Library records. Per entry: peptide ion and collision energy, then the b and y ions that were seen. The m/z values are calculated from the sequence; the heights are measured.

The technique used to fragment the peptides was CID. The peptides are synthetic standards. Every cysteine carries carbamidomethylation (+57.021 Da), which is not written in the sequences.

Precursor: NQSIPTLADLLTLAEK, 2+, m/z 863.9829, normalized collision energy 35
1284.741|999 (y12),
973.556|65 (y9),
1484.857|62 (y14),
642.874|40 (y12^2+),
902.519|35 (y8),
1397.825|31 (y13),
787.492|26 (y7),
806.961|24 (y15^2+),
561.324|24 (y5),
443.225|21 (b4),
1086.641|17 (y10),
674.408|17 (y6),
699.416|17 (y13^2+),
754.409|15 (b7),
1580.853|14 (b15),
347.193|13 (y3),
825.446|13 (b8),
742.932|11 (y14^2+),
460.277|11 (y4),
1187.688|11 (y11),
1166.642|11 (b11),
330.141|10 (b3),
1380.773|9 (b13),
1267.689|8 (b12),
641.325|7 (b6),
540.278|6 (b5),
1053.557|6 (b10),
940.473|6 (b9),
594.348|6 (y11^2+),
1451.810|6 (b14),
243.109|6 (b2),
276.155|4 (y2),
487.282|3 (y9^2+),
1612.916|1 (y15)

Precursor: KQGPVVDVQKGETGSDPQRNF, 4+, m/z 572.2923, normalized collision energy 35
813.410|999 (b16^2+),
331.174|836 (y5^2+),
707.694|628 (b20^3+),
661.342|451 (y5),
542.609|293 (b16^3+),
669.680|281 (b19^3+),
776.369|210 (y6),
564.289|135 (y4),
511.239|135 (y9^2+),
633.346|135 (b12^2+),
712.381|103 (b14^2+),
683.870|92 (b13^2+),
412.237|88 (b8^2+),
540.314|87 (b10^2+),
436.230|84 (y3),
388.688|84 (y6^2+),
724.399|72 (b7),
559.932|70 (y15^3+),
755.897|69 (b15^2+),
504.267|67 (b15^3+),
732.347|54 (y13^2+),
510.303|53 (b5),
476.267|51 (b9^2+),
839.395|50 (y15^2+),
609.372|42 (b6),
720.022|32 (y20^3+),
280.129|28 (y2),
166.086|27 (y1),
521.590|27 (y14^3+),
677.336|23 (y19^3+),
617.646|23 (b18^3+),
781.882|21 (y14^2+),
823.467|20 (b8),
456.249|20 (b13^3+),
460.715|19 (y8^2+),
475.256|19 (b14^3+),
658.329|18 (y18^3+),
362.703|18 (b7^2+),
668.318|18 (y12^2+),
432.204|18 (y7^2+),
305.190|17 (b6^2+),
592.955|15 (y16^3+),
604.271|13 (y11^2+),
411.235|8 (b4),
863.401|7 (y7),
445.881|7 (y12^3+),
1015.500|6 (y19^2+),
422.566|6 (b12^3+),
951.526|5 (b9),
920.422|4 (y8),
314.182|3 (b3),
625.978|3 (y17^3+),
575.760|2 (y10^2+),
1021.470|2 (y9),
218.619|1 (y3^2+),
938.463|1 (y17^2+)

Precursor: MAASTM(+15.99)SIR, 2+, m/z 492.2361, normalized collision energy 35
781.387|999 (y7),
710.350|495 (y6),
203.085|299 (b2),
274.122|296 (b3),
852.424|237 (y8),
623.318|228 (y5),
175.119|213 (y1),
391.197|195 (y7^2+),
522.270|120 (y4),
375.235|81 (y3),
426.716|79 (y8^2+),
361.154|60 (b4),
609.237|37 (b6),
809.353|37 (b8),
288.203|36 (y2),
462.202|29 (b5),
696.269|17 (b7),
312.163|17 (y5^2+),
355.679|12 (y6^2+)

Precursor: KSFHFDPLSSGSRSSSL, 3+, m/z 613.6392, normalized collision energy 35
855.908|999 (y16^2+),
530.267|285 (b9^2+),
486.751|252 (b8^2+),
867.417|238 (y9),
539.280|209 (y11^2+),
762.357|167 (b6),
780.385|156 (y8),
693.353|132 (y7),
381.682|95 (b6^2+),
573.783|89 (b10^2+),
810.892|87 (b15^2+),
500.262|61 (b4),
636.331|53 (y6),
390.696|51 (y8^2+),
434.212|41 (y9^2+),
972.494|41 (b8),
859.410|41 (b7),
430.208|36 (b7^2+),
645.809|33 (b12^2+),
812.392|32 (y15^2+),
1077.553|28 (y11),
1059.526|28 (b9),
647.330|26 (b5),
738.857|23 (y14^2+),
723.860|21 (b13^2+),
490.754|21 (y10^2+),
670.328|18 (y13^2+),
767.376|16 (b14^2+),
324.169|14 (b5^2+),
980.501|13 (y10),
219.134|12 (y2),
393.198|9 (y4),
250.634|9 (b4^2+),
306.166|7 (y3),
347.180|6 (y7^2+),
216.134|5 (b2),
363.203|5 (b3),
1192.580|3 (y12),
1146.558|2 (b10),
182.105|1 (b3^2+),
1339.649|1 (y13)

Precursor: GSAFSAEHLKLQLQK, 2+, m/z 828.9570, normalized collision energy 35
755.904|999 (b14^2+),
757.493|781 (y6),
1007.636|726 (y8),
629.398|682 (y5),
721.412|675 (y12^2+),
635.333|658 (b12^2+),
900.421|638 (b9),
1269.659|585 (b12),
1382.743|531 (b13),
870.577|514 (y7),
1136.679|501 (y9),
787.337|467 (b8),
647.878|429 (y11^2+),
1028.516|421 (b10),
1141.600|374 (b11),
1207.716|339 (y10),
1294.748|296 (y11),
756.930|288 (y13^2+),
800.446|286 (y14^2+),
604.362|253 (y10^2+),
516.314|228 (y4),
388.255|222 (y3),
1441.816|200 (y12),
521.235|168 (b6),
650.278|131 (b7),
568.843|113 (y9^2+),
450.198|112 (b5),
1510.801|78 (b14),
275.171|74 (y2),
363.166|63 (b4),
1512.853|34 (y13),
394.172|31 (b8^2+),
571.304|21 (b11^2+),
435.792|19 (y7^2+),
504.322|10 (y8^2+)

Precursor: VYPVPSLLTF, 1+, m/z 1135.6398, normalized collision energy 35
873.508|999 (y8),
677.387|948 (y6),
970.561|616 (b9),
869.513|509 (b8),
756.429|226 (b7),
1036.571|41 (y9),
643.345|38 (b6),
776.455|24 (y7),
580.334|24 (y5),
459.260|18 (b4),
493.302|17 (y4),
360.192|13 (b3),
556.313|12 (b5),
380.218|4 (y3)

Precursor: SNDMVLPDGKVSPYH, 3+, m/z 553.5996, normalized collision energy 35
729.358|999 (y13^2+),
606.325|801 (y11^2+),
671.845|411 (y12^2+),
556.790|288 (y10^2+),
317.109|235 (b3),
394.208|139 (y7^2+),
448.150|118 (b4),
660.302|111 (b6),
202.082|92 (b2),
999.489|80 (y9),
503.225|76 (y4),
529.253|63 (b10^2+),
602.293|62 (y5),
416.193|50 (y3),
787.410|39 (y7),
451.722|36 (y8^2+),
752.361|32 (b14^2+),
786.380|29 (y14^2+),
872.382|25 (b8),
902.437|24 (y8),
578.787|22 (b11^2+),
301.650|16 (y5^2+),
319.140|13 (y2),
156.077|11 (y1),
622.303|10 (b12^2+),
757.355|9 (b7),
1057.498|6 (b10),
670.829|6 (b13^2+),
365.698|5 (y6^2+),
1112.573|3 (y10),
929.403|3 (b9),
252.116|2 (y4^2+),
160.074|2 (y2^2+),
1156.567|1 (b11),
208.600|1 (y3^2+),
1211.642|1 (y11),
1243.599|1 (b12)

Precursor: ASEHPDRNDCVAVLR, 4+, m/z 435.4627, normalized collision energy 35
557.377|999 (y5),
591.733|832 (b10^2+),
387.271|725 (y3),
458.309|714 (y4),
641.267|697 (b11^2+),
527.591|273 (y13^3+),
522.231|263 (b5),
522.244|263 (b14^3+),
676.786|259 (b12^2+),
288.119|254 (b3),
288.203|254 (y2),
394.825|167 (b10^3+),
451.526|121 (b12^3+),
657.833|97 (y11^2+),
484.549|81 (b13^3+),
484.577|81 (y12^3+),
427.847|75 (b11^3+),
551.793|63 (y9^2+),
425.178|63 (b4),
229.658|55 (y4^2+),
511.718|54 (b9^2+),
159.076|51 (b2),
175.119|47 (y1),
341.481|45 (b9^3+),
279.192|29 (y5^2+),
359.207|26 (y6^2+),
194.139|25 (y3^2+),
609.306|20 (y10^2+),
473.742|17 (y8^2+),
368.198|16 (y9^3+),
717.408|15 (y6),
213.093|14 (b4^2+),
319.132|13 (b6^2+),
406.540|13 (y10^3+),
303.139|10 (b8^3+),
637.258|6 (b6),
144.605|5 (y2^2+),
265.124|4 (b7^3+),
793.359|3 (b7),
834.400|2 (y14^2+),
782.862|1 (b14^2+),
1022.429|1 (b9),
946.477|1 (y8),
907.402|1 (b8)

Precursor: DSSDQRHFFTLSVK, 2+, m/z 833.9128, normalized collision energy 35
776.399|999 (y13^2+),
631.854|912 (y10^2+),
711.326|282 (b12^2+),
760.860|171 (b13^2+),
694.413|158 (y6),
1334.612|148 (b11),
611.268|144 (b10^2+),
547.345|135 (y5),
826.344|126 (b7),
1120.481|118 (b9),
689.285|115 (b6),
689.367|115 (y11^2+),
973.412|112 (b8),
560.744|104 (b9^2+),
333.213|99 (y3),
667.810|97 (b11^2+),
978.541|94 (y8),
487.210|71 (b8^2+),
1421.644|65 (b12),
1221.528|57 (b10),
732.883|54 (y12^2+),
446.297|53 (y4),
1520.713|52 (b13),
567.825|39 (y9^2+),
533.184|33 (b5),
841.482|29 (y7),
1134.642|26 (y9),
413.676|18 (b7^2+),
1262.700|17 (y10),
405.125|16 (b4),
246.181|13 (y2),
290.098|12 (b3),
1377.727|12 (y11),
421.245|4 (y7^2+),
1464.759|2 (y12)

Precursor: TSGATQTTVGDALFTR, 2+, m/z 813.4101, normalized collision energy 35
779.405|999 (y7),
1080.568|505 (y10),
979.521|396 (y9),
878.473|354 (y8),
423.235|247 (y3),
1208.627|212 (y11),
607.356|175 (y5),
722.383|166 (y6),
536.319|153 (y4),
1309.675|141 (y12),
847.416|131 (b9),
1203.585|104 (b13),
647.299|77 (b7),
1019.464|69 (b11),
546.252|64 (b6),
719.370|61 (y14^2+),
748.347|57 (b8),
276.167|49 (y2),
1350.654|48 (b14),
1090.501|41 (b12),
904.437|33 (b10),
317.146|31 (b4),
655.341|28 (y12^2+),
1451.701|28 (b15),
418.193|27 (b5),
762.886|20 (y15^2+),
1380.712|14 (y13),
1437.733|12 (y14),
690.859|8 (y13^2+),
604.817|8 (y11^2+),
246.108|3 (b3),
439.740|2 (y8^2+),
1524.765|1 (y15),
490.264|1 (y9^2+)